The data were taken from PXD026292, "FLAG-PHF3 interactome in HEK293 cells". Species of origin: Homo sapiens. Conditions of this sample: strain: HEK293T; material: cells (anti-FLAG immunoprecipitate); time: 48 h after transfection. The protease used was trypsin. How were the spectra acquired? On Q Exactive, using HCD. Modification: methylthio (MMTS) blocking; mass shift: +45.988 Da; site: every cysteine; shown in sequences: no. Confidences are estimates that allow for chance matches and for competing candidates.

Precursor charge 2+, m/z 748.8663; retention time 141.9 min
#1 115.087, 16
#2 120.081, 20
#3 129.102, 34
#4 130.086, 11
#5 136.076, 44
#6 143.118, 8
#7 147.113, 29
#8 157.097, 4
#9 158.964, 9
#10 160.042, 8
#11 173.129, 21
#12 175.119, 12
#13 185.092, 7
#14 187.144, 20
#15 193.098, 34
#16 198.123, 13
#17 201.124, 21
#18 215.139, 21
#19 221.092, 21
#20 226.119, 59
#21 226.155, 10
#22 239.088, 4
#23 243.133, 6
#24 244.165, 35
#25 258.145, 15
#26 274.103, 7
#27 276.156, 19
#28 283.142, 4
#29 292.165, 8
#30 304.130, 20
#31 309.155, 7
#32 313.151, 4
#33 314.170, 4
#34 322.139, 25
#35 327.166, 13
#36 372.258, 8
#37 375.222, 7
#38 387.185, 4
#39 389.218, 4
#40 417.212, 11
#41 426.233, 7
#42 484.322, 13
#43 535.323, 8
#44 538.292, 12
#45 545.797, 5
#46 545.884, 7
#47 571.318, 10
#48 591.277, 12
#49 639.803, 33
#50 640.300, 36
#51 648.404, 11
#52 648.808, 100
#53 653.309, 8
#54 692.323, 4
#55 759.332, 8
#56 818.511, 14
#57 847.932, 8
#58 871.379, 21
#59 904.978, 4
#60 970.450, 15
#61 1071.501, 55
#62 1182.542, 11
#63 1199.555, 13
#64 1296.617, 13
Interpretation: ISPQTVW[+31.9898]DYVEK
Estimated confidence: 90%
Formula: C68H101N15O23
Mass error: -1.0 ppm
Matched intensity: 62%
Bonds covered: 11 of 11
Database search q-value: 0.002
Protein: PHD finger protein 3 (PHF3, Q92576)
Organism: Homo sapiens
Measured neutral mass: 1495.718 Da
Order not shown by the fragments: none
Explained peaks: 129.102 is y1-H2O+; 130.086 is y1-NH3+; 136.076 is Y immonium; 147.113 is y1+; 157.097 is SP-CO internal; 173.129 is a2+; 185.092 is SP internal; 198.123 is PQ-CO internal; 201.124 is b2+; 226.119 is PQ internal; 258.145 is y2-H2O+; 276.156 is y2+; 309.155 is PQT-H2O internal; 313.151 is SPQ internal; 327.166 is PQT internal; 375.222 is y3+; 426.233 is b4+; 538.292 is y4+; 591.277 is y9-H2O++; 639.803 is y10-H2O++; 640.300 is y10-NH3++; 648.808 is y10++; 653.309 is y5+; 692.323 is y11++; 759.332 is PQTVW[+31.9898]D internal; 871.379 is y6+; 970.450 is y7+; 1071.501 is y8+; 1182.542 is y9-NH3+; 1199.555 is y9+; 1296.617 is y10+